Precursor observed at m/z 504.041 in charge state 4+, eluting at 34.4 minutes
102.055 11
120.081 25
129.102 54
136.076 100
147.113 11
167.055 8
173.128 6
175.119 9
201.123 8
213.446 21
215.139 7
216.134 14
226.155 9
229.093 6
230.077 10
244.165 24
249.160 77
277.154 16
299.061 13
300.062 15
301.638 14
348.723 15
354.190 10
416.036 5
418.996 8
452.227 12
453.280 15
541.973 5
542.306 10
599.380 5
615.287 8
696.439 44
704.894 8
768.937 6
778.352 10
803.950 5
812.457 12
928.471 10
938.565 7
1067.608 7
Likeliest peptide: LYISKNNLEEIPKNLPK
How sure: firm, 99%
Lower-ranked matches: none
Theoretical neutral mass: 2012.1306 Da
Bonds covered: 9 of 16
Order not fixed by the main ion series: L1-Y2, N6-L8, E10-I11, P12-L15
Matched peaks: 147.113 -> y1; 244.165 -> y2; 696.439 -> y6; 348.723 -> y6 2+; 938.565 -> y8; 1067.608 -> y9; 704.894 -> y12 2+; 768.937 -> y13 2+; 812.457 -> y14 2+; 541.973 -> y14 3+; 277.154 -> b2; 129.102 -> y1-H2O; 226.155 -> y2-H2O; 453.280 -> y4-H2O; 249.160 -> a2; 173.128 -> internal IS-CO; 201.123 -> internal IS; 216.134 -> internal SK; 229.093 -> internal NN; 102.055 -> imm(E); 136.076 -> imm(Y); 542.306 -> y14 3+ M+1

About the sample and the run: Derived from Xenopus laevis. Recorded for this sample: material: calvaria bone (frontoparietal); time: stage NF60 (metamorphic tadpole). Protease: trypsin. Run on Q Exactive HF-X, fragmented with HCD.